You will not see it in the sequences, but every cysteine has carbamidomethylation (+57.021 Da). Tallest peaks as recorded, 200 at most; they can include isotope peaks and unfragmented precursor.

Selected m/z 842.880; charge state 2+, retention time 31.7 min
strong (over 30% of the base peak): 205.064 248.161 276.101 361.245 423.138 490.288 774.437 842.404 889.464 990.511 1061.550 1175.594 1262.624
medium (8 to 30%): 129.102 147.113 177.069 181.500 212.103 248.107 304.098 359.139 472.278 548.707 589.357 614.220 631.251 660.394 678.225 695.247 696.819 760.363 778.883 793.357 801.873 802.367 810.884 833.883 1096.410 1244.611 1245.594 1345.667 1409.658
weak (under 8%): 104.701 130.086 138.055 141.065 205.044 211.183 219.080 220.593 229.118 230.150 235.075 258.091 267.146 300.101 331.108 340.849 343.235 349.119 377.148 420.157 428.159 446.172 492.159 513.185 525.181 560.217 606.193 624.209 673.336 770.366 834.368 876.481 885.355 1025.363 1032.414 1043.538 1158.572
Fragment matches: [(147.113, "y1 +K"), (248.161, "y2 +T"), (361.245, "y3 +L"), (490.288, "y4 +E"), (589.357, "y5 +V"), (660.394, "y6 +A"), (774.437, "y7 +N"), (889.464, "y8 +D"), (990.511, "y9 +T"), (1061.550, "y10 +A"), (1175.594, "y11 +N"), (1262.624, "y12 +S"), (1409.658, "y13 +M[Oxidation]"), (205.064, "b2 +M[Oxidation]G"), (276.101, "b3 +A"), (423.138, "b4 +M[Oxidation]"), (624.209, "b6 +SN"), (695.247, "b7 +A"), (1025.363, "b10 +TDN"), (1096.410, "b11 +A"), (129.102, "y1-H2O"), (130.086, "y1-NH3"), (230.150, "y2-H2O"), (343.235, "y3-H2O"), (472.278, "y4-H2O"), (1043.538, "y10-H2O"), (1158.572, "y11-NH3"), (1244.611, "y12-H2O"), (1245.594, "y12-NH3"), (1345.667, "y13-CH4SO"), (696.819, "y13-NH3++"), (760.363, "y15-H2O++"), (141.065, "b2-CH4SO"), (212.103, "b3-CH4SO"), (258.091, "b3-H2O"), (359.139, "b4-CH4SO"), (446.172, "b5-CH4SO"), (492.159, "b5-H2O"), (560.217, "b6-CH4SO"), (631.251, "b7-CH4SO"), (678.225, "b7-NH3"), (177.069, "a2"), (248.107, "a3"), (810.884, "prec-CH4SO++"), (833.883, "prec-H2O++"), (834.368, "prec-NH3++"), (219.080, "int(AM[Oxidation])"), (229.118, "int(VE)"), (235.075, "int(M[Oxidation]S)"), (331.108, "int(M[Oxidation]SN-H2O)"), (349.119, "int(M[Oxidation]SN)"), (420.157, "int(AM[Oxidation]SN)")]
Candidate: M[Oxidation]GAM[Oxidation]SNATDNAVELTK
Confidence: confident
Competing matches: nothing close
Mods: oxidation on M1 and oxidation on M4 | Molecular formula: C66H113N19O28S2 | Cleavages seen: 14 of 15 | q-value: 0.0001 | Protein match: ATP synthase gamma chain, chloroplastic (KIW84_054941, A0A9D5AJ54) | Organism: Pisum sativum | Precursor neutral mass: 1683.745 Da

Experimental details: Sampled organism(s): Lathyrus oleraceus. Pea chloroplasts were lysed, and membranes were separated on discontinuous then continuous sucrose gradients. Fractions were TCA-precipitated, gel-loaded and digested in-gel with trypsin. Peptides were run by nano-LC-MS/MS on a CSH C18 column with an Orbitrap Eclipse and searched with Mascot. Sample details: material: chloroplast membrane fraction; extract: sucrose gradient membrane fraction, in-gel tryptic digest. Proteolysis: trypsin. Instrument used: Orbitrap Eclipse.